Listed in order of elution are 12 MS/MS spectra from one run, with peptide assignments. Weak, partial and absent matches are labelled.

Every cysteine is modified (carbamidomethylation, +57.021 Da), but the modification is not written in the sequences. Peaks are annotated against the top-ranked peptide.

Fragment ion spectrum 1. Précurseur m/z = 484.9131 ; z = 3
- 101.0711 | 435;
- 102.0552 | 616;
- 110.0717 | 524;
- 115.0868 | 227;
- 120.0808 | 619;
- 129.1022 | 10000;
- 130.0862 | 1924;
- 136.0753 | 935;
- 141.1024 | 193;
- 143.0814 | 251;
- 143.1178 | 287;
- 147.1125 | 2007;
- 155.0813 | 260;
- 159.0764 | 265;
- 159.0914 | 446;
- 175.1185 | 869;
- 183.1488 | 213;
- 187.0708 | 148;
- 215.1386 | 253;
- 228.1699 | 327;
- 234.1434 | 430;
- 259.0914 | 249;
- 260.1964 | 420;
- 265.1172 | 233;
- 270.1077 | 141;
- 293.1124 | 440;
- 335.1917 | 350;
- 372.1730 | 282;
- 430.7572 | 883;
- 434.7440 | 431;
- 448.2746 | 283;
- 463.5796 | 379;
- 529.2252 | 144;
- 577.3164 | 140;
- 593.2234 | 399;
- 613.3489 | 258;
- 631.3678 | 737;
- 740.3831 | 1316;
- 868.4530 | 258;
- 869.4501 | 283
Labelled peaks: imm E (102.0552), y1-H2O+ (129.1022), y1-NH3+ (130.0862), y1+ (147.1125), y2+ (260.1964), internal-EEI (372.1730), y7++ (430.7572), b5+ (593.2234), y5-H2O+ (613.3489), y5+ (631.3678)
Leading candidate: M(diox)GEKDTKEEILK
Match probability: 40%
Could also be: anything else (60%)

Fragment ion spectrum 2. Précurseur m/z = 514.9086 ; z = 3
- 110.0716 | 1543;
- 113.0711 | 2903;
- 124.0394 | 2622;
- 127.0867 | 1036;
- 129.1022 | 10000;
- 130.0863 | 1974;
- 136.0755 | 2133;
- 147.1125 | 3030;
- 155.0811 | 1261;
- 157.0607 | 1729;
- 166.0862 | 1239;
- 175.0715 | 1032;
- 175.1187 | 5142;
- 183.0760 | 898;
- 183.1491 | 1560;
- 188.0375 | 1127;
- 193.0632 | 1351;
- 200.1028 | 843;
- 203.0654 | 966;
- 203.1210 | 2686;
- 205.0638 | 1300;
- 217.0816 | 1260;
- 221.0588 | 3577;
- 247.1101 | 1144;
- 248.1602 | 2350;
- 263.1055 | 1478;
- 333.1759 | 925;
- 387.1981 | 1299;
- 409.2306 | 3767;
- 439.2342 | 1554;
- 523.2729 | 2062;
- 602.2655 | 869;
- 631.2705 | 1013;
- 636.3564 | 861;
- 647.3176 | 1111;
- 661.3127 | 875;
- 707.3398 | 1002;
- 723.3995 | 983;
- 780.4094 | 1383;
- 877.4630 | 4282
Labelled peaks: imm H (110.0716), y1+ (175.1187), a2+ (193.0632), b2+ (221.0588), y3+ (409.2306), y8++ (439.2342), y4+ (523.2729), y5+ (636.3564), y7+ (780.4094), y8+ (877.4630)
Leading candidate: GM(diox)VM(ox)AQPGSINPHR
Match probability: 90%
Protein match: Elongation factor Tu (tufA, G9FI86) | Protein positions: 300-313 | Order taken from the database: G1-M2, V3-Q6, G8-S9, P12-H13

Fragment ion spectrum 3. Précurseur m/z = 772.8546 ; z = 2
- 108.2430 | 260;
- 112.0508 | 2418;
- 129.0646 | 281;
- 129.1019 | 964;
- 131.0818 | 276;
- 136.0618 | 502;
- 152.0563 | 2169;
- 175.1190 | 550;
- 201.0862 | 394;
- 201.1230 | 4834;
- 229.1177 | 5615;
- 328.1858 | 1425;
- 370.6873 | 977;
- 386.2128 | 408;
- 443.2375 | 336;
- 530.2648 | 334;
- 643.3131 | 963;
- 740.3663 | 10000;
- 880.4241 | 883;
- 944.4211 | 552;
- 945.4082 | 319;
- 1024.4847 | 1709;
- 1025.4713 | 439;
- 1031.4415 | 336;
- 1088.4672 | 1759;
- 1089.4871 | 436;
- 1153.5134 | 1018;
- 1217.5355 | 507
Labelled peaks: y1+ (175.1190), internal-P(ox)S (201.0862), a2+ (201.1230), b2+ (229.1177), b3+ (328.1858), y8++ (370.6873), y4+ (386.2128), y5+ (443.2375), y6+ (530.2648), y7+ (643.3131), y8+ (740.3663), y10-CH4SO+ (880.4241), y10+ (944.4211), y12+ (1088.4672), y13-CH4SO+ (1153.5134)
Leading candidate: DIVEGSGM(ox)PP(ox)SGPGGR
Match probability: 70%
Could also be: anything else (30%)

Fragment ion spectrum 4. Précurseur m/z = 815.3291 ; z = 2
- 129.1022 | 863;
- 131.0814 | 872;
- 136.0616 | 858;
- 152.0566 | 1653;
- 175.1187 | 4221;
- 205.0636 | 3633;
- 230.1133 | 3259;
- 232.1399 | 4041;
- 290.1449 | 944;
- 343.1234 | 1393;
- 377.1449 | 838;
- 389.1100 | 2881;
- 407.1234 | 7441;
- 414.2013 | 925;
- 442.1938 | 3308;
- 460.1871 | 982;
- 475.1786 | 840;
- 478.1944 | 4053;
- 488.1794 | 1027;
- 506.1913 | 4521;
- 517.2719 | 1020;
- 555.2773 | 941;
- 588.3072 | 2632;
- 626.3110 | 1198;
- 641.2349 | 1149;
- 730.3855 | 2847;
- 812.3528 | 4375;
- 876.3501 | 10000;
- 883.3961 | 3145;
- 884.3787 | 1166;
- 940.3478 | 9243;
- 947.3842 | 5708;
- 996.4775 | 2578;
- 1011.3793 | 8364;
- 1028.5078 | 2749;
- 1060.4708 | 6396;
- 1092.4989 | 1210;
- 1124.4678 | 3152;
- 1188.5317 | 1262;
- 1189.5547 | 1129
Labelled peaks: y1+ (175.1187), b2+ (205.0636), y2+ (232.1399), b4-CH4SO+ (343.1234), b4-H2O+ (389.1100), b4+ (407.1234), b5-CH4SO+ (442.1938), a5+ (478.1944), b5-H2O+ (488.1794), b5+ (506.1913), b6-CH4SO+ (555.2773), b7-CH4SO+ (626.3110), y5+ (641.2349), y8+ (940.3478), y9+ (1011.3793), y10+ (1124.4678)
Leading candidate: M(ox)GSDVIAPSDM(diox)MDGR
Match probability: 45%
Could also be: M(ox)GSDVIAPSDMM(diox)DGR (40%)
Too few site-determining ions to place the modification firmly.
Protein match: Delta-aminolevulinic acid dehydratase (PANT1444_LOCUS9313, A0A7S0EJM0) | Protein positions: 220-234

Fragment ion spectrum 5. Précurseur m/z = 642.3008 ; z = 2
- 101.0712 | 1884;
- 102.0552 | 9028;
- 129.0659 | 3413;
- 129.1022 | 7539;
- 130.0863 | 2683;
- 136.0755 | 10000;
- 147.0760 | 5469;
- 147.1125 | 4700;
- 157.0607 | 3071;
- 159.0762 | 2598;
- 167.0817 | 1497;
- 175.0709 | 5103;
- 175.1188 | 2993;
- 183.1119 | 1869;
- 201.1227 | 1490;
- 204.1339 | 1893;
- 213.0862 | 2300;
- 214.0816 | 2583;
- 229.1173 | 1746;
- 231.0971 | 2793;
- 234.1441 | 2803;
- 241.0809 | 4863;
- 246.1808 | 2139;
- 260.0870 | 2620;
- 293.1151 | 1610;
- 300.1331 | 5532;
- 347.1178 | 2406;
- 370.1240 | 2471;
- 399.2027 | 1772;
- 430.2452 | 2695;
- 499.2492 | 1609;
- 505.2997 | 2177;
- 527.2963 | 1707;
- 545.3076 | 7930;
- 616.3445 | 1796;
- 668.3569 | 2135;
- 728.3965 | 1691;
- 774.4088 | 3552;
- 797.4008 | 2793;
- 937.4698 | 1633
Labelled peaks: y1-H2O+ (129.1022), y1-NH3+ (130.0863), imm Y (136.0755), a2+ (147.0760), y1+ (147.1125), b2-H2O+ (157.0607), internal-SA (159.0762), b2+ (175.0709), b3-H2O+ (214.0816), y2+ (246.1808), internal-SGD (260.0870), internal-PW(ox) (300.1331), b4+ (347.1178), internal-PW(ox)V (399.2027), y3-H2O+ (430.2452), y4-H2O+ (527.2963), y4+ (545.3076), y5+ (616.3445), y7+ (774.4088), y8+ (937.4698)
Leading candidate: SSGDYSAAPW(ox)VK
Match probability: 60%
Could also be: SSGDYSAAP(ox)WVK (10%); anything else (30%)
Too few site-determining ions to place the modification firmly.

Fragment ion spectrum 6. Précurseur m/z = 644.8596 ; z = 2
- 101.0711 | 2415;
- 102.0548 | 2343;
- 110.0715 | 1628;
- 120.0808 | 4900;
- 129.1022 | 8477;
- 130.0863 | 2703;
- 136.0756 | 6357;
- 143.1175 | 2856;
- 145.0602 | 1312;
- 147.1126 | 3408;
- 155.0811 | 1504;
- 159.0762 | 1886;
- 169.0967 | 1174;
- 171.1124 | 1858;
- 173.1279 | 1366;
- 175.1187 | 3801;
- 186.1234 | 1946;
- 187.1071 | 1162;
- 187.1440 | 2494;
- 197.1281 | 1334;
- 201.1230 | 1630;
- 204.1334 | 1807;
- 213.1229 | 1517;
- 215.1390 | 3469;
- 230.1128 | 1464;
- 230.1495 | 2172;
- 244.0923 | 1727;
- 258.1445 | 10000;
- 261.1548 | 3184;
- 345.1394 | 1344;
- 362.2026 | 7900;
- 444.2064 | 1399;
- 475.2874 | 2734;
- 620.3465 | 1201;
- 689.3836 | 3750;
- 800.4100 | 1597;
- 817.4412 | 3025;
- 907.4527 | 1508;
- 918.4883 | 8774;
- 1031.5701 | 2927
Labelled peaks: imm Q (101.0711), y1-H2O+ (129.1022), y1-NH3+ (130.0863), internal-GI-CO (143.1175), b2+ (145.0602), y1+ (147.1126), internal-TG (159.0762), internal-GI (171.1124), y2-H2O+ (186.1234), y2-NH3+ (187.1071), internal-LT-CO (187.1440), internal-LT-H2O (197.1281), y2+ (204.1334), internal-LT (215.1390), internal-TQ (230.1128), a3+ (230.1495), internal-QD (244.0923), b3+ (258.1445), y3+ (261.1548), internal-TQD (345.1394), y4+ (362.2026), internal-TQDV (444.2064), y5+ (475.2874), y7+ (689.3836), y8-NH3+ (800.4100), y8+ (817.4412), y9+ (918.4883), y10+ (1031.5701)
Leading candidate: SGILTQDVITGGK
Match probability: 99%
Protein match: Uncharacterized protein (PANT1444_LOCUS13076, A0A7S0EXK0) | Protein positions: 191-203 | Order taken from the database: S1-G2, D7-V8

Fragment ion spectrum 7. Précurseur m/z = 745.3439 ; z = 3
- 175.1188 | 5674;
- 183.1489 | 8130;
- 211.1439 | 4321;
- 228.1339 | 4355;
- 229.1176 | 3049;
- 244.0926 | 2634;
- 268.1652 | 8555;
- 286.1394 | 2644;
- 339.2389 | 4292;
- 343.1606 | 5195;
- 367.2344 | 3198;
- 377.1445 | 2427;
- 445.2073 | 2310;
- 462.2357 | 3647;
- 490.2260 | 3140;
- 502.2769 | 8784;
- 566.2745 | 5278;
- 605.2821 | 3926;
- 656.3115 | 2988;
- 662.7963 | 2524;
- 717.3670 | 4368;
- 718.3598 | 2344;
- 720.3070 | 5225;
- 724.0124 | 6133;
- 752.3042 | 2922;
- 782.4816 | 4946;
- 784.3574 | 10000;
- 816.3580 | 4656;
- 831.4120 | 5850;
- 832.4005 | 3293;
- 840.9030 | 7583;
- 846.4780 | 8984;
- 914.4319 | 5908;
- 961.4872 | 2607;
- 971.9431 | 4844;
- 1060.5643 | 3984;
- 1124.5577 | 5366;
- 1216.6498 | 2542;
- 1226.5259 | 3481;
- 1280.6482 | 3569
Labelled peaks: y1+ (175.1188), b3+ (228.1339), b4+ (343.1606), a5+ (462.2357), b5+ (490.2260), y4-CH4SO+ (502.2769), y4+ (566.2745), y6-CH4SO+ (717.3670), y12-CH4SO++ (720.3070), prec-CH4SO+++ (724.0124), y12++ (752.3042), y13-CH4SO++ (784.3574), y13++ (816.3580), y7-CH4SO+ (831.4120), b11+ (1226.5259)
Leading candidate: GGLDFLKDDENINSQPFM(ox)R, carrying a sodium ion in place of a proton (+21.982 Da) at an undetermined site
Match probability: 35%
Could also be: anything else (65%)

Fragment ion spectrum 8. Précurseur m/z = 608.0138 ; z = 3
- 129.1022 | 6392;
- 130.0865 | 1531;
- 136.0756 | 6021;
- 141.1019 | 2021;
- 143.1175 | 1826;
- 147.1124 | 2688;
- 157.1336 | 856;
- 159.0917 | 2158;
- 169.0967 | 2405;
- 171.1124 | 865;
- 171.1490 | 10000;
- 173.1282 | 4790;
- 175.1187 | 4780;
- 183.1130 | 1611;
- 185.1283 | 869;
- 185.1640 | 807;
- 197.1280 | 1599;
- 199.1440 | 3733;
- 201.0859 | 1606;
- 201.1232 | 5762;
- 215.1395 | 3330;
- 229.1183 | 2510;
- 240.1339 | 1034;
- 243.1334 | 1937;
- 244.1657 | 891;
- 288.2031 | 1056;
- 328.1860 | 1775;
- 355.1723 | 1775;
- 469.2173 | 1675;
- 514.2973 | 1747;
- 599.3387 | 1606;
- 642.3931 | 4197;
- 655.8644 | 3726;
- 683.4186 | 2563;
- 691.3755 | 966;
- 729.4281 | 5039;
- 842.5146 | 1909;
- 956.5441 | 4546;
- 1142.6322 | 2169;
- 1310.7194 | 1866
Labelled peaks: none
Leading candidate: no reliable match

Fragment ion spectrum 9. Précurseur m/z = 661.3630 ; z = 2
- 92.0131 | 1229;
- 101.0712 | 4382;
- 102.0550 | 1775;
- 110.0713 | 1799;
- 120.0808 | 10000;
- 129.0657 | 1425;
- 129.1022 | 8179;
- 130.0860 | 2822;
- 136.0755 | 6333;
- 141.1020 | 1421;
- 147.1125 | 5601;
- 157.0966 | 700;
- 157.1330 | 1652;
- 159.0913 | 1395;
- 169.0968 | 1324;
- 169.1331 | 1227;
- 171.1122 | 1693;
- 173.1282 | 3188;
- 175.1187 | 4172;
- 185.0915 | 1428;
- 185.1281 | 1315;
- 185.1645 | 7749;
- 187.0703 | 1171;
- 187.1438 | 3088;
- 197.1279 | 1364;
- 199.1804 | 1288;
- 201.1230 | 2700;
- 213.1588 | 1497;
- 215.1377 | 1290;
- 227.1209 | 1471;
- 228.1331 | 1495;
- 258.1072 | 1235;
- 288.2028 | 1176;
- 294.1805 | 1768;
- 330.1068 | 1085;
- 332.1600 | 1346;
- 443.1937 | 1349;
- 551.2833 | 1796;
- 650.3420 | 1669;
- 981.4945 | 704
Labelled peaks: imm Q (101.0712), imm E (102.0550), imm F (120.0808), y1-H2O+ (129.1022), y1-NH3+ (130.0860), y1+ (147.1125), imm W (159.0913), a2+ (185.1645), b2+ (213.1588), y2+ (294.1805), y4+ (551.2833), y5+ (650.3420), y7+ (981.4945)
Leading candidate: IVQW(diox)LVQEFK
Match probability: 90%
Protein match: Chaperone protein DnaK (dnaK, G9FI63) | Protein positions: 230-239 | Order taken from the database: I1-V2, W4-L5, Q7-E8

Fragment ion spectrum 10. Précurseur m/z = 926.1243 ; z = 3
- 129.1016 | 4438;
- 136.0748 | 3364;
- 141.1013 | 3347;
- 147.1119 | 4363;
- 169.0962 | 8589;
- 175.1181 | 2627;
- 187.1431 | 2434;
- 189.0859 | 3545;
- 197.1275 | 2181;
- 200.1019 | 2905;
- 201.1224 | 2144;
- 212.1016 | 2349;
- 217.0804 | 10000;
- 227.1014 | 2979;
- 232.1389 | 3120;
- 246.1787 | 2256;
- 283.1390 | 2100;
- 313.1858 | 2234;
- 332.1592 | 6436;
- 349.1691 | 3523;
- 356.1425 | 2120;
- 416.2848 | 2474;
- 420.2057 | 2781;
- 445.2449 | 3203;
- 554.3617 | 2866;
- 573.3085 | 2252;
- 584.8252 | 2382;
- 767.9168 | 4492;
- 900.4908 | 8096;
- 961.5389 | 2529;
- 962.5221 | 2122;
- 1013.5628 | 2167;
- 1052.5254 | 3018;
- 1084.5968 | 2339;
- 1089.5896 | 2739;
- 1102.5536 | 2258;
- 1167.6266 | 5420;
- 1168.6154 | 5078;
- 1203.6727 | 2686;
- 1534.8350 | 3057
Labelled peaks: y1+ (175.1181), y2+ (232.1389), y9+ (900.4908), y10+ (1013.5628), y11+ (1084.5968)
Leading candidate: IFM(ox)GNVNPNAFNPEEALGGVNIVEGR with an M+2 precursor
Match probability: 45%
Could also be: LTNDEVETQLTALAERDDDLLASDK with an M+1 precursor (15%); anything else (40%)
Another sequence also explains some of the peaks.

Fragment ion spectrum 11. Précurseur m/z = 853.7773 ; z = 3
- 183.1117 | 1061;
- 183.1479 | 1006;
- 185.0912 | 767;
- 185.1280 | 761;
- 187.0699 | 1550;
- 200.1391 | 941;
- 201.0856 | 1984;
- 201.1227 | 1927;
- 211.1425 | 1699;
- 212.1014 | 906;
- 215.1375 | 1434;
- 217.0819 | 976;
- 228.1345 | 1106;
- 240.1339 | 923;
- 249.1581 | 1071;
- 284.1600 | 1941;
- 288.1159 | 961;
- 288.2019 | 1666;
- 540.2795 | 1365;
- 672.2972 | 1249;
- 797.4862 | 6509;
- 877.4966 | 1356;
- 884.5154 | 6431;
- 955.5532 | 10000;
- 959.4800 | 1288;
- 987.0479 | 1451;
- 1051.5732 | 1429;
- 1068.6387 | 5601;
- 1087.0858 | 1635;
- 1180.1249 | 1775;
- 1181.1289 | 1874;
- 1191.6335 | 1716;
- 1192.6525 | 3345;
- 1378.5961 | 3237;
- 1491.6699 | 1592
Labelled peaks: internal-SP (185.0912), internal-AL (185.1280), internal-EG (187.0699), b2+ (201.0856), y2+ (288.2019), y7+ (797.4862), y8+ (884.5154), y9+ (955.5532), y19++ (987.0479), y20++ (1051.5732), y10+ (1068.6387), y21++ (1087.0858), y23++ (1180.1249), b14+ (1378.5961), b15+ (1491.6699)
Leading candidate: AEGEAEAAQLVSEALIASPALVELR, carrying a sodium ion in place of a proton (+21.982 Da) at an undetermined site
Match probability: 40%
Could also be: anything else (60%)

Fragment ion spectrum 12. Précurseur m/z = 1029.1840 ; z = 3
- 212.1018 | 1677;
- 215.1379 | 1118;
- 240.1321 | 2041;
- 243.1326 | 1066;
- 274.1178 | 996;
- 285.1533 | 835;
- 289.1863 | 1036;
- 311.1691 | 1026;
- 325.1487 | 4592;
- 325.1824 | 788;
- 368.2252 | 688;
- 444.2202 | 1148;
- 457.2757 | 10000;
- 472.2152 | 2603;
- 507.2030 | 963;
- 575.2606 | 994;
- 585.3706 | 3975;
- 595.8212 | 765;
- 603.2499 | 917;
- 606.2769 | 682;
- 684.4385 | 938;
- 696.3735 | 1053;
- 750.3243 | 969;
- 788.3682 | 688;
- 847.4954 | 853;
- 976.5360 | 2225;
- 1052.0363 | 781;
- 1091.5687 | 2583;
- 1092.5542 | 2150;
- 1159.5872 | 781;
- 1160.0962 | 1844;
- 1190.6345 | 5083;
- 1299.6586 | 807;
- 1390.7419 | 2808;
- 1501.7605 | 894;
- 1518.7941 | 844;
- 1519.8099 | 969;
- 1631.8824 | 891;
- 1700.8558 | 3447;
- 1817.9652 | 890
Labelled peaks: internal-EL-CO (215.1379), internal-PAA (240.1321), internal-EL (243.1326), b3+ (285.1533), y3+ (289.1863), internal-PAAA (311.1691), b4-NH3+ (325.1487), internal-KPAA (368.2252), y5+ (457.2757), b5-NH3+ (472.2152), internal-VDEY (507.2030), y6+ (585.3706), y11++ (595.8212), b6-NH3+ (603.2499), y7+ (684.4385), b7-NH3+ (750.3243), y8+ (847.4954), y9+ (976.5360), y20++ (1052.0363), y10+ (1091.5687), y22++ (1159.5872), y22++ M+1 (1160.0962), y11+ (1190.6345), y13+ (1390.7419), y14-NH3+ (1501.7605), y14+ (1518.7941), y14+ M+1 (1519.8099), y15+ (1631.8824), y17+ (1817.9652)
Leading candidate: GNLGFMFTNGDLGELQTVVDEYVKPAAAK with an M+1 precursor
Match probability: 90%
Could also be: GNLGFMFTN(deam)GDLGELQTVVDEYVKPAAAK (5%)
Either deamidation, or the instrument picked a heavier isotope.
Protein match: 60S acidic ribosomal protein P0 (PANT1444_LOCUS3952, A0A7S0E6J0) | Protein positions: 83-111 | Order taken from the database: G1-L3, G4-F7, T8-N9, G10-L12, G13-E14, T17-V18, P25-A26, A27-K29

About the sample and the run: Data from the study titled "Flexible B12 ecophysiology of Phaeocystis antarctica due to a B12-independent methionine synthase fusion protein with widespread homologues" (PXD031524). The sample comes from Phaeocystis antarctica. Peptides were generated by digestion with trypsin. Instrument for these spectra: Q Exactive.